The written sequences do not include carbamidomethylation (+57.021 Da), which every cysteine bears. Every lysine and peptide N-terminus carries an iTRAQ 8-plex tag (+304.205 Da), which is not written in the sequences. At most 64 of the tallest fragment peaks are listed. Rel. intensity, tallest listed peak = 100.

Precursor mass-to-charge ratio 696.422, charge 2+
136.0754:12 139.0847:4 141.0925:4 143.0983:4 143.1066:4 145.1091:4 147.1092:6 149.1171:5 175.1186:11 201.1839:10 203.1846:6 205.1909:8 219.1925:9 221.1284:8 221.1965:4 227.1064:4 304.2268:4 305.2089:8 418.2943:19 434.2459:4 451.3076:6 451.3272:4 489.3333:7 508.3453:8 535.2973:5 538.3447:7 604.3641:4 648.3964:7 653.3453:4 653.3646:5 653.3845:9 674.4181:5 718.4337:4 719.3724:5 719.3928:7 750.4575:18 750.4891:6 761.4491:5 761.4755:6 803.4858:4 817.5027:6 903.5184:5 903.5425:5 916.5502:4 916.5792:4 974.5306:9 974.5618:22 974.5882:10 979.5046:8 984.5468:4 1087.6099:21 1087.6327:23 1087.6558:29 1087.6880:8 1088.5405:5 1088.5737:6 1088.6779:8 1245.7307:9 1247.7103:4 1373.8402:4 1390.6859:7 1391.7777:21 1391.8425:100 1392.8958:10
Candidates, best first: {"LATQVVISTR": "good, 90%"}
PTMs: only the fixed ones
Chemical formula: C54[13C]7H110N17[15N]O18
Monoisotopic mass: 1390.8451 Da
Explained intensity: 31%
Backbone bonds with an ion: 6 of 9
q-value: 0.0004
From protein: Flavin-containing monooxygenase (LOC101086441, A0ABI7WA93)
Location: 206-215
Species: Felis catus
Precursor neutral mass: 1390.829 Da
Residues whose order the peaks leave open: T3-Q4, I7-T9
Fragment assignments:
136.0754 12 n/a
139.0847 4 n/a
141.0925 4 n/a
143.0983 4 n/a
143.1066 4 n/a
145.1091 4 n/a
147.1092 6 n/a
149.1171 5 n/a
175.1186 11 y1
201.1839 10 n/a
203.1846 6 n/a
205.1909 8 n/a
219.1925 9 n/a
221.1284 8 n/a
221.1965 4 n/a
227.1064 4 n/a
304.2268 4 n/a
305.2089 8 n/a
418.2943 19 b1
434.2459 4 n/a
451.3076 6 n/a
451.3272 4 n/a
489.3333 7 b2
508.3453 8 n/a
535.2973 5 n/a
538.3447 7 n/a
604.3641 4 n/a
648.3964 7 n/a
653.3453 4 n/a
653.3646 5 n/a
653.3845 9 n/a
674.4181 5 y6
718.4337 4 b4
719.3724 5 n/a
719.3928 7 n/a
750.4575 18 n/a
750.4891 6 n/a
761.4491 5 n/a
761.4755 6 n/a
803.4858 4 n/a
817.5027 6 b5
903.5184 5 y8
903.5425 5 n/a
916.5502 4 n/a
916.5792 4 b6
974.5306 9 n/a
974.5618 22 y9
974.5882 10 n/a
979.5046 8 n/a
984.5468 4 n/a
1087.6099 21 n/a
1087.6327 23 n/a
1087.6558 29 n/a
1087.6880 8 n/a
1088.5405 5 n/a
1088.5737 6 n/a
1088.6779 8 n/a
1245.7307 9 n/a
1247.7103 4 n/a
1373.8402 4 n/a
1390.6859 7 n/a
1391.7777 21 n/a
1391.8425 100 p
1392.8958 10 n/a

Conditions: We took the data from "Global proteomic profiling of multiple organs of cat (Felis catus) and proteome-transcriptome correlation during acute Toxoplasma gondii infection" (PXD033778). The sample derives from Felis catus. Protein digestion was performed with trypsin. For these measurements the instrument was TripleTOF 5600.